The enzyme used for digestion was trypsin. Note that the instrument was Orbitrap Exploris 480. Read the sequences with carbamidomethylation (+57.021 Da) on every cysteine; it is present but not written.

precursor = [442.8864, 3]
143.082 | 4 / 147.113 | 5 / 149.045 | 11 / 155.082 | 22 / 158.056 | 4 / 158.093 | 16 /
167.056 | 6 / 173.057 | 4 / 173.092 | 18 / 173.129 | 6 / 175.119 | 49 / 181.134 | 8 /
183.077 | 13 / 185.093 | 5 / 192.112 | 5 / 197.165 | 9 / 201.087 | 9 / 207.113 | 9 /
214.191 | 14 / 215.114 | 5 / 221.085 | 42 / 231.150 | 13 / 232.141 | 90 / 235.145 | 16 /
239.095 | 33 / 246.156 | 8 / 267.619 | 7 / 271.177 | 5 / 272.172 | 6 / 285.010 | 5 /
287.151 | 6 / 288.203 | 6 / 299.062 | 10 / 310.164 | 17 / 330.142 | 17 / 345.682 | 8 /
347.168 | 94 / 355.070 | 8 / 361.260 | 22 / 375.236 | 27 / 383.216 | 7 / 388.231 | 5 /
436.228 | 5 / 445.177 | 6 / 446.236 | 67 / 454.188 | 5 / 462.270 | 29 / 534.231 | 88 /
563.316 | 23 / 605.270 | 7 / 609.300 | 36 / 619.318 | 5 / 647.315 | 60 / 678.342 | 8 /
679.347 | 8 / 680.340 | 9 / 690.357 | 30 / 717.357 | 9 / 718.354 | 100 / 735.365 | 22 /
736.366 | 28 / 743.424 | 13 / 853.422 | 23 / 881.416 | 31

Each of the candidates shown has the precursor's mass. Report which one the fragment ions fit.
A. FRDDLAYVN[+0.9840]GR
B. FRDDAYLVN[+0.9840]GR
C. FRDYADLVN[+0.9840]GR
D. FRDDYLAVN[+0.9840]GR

A fits best. Matched b and y ion counts: 11 for A, 8 for B, 5 for C and 7 for D.

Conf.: 0.99
Matched peaks:
158.093  y1-NH3
173.057  internal-N[+0.9840]G
175.119  y1
215.114  y2-NH3
232.141  y2
267.619  b4²⁺
287.151  b2-NH3
330.142  y3-NH3
347.168  y3
446.236  y4
534.231  b4
609.300  y5
619.318  a5
647.315  b5
680.340  y6
690.357  a6
718.354  b6
853.422  a7
881.416  b7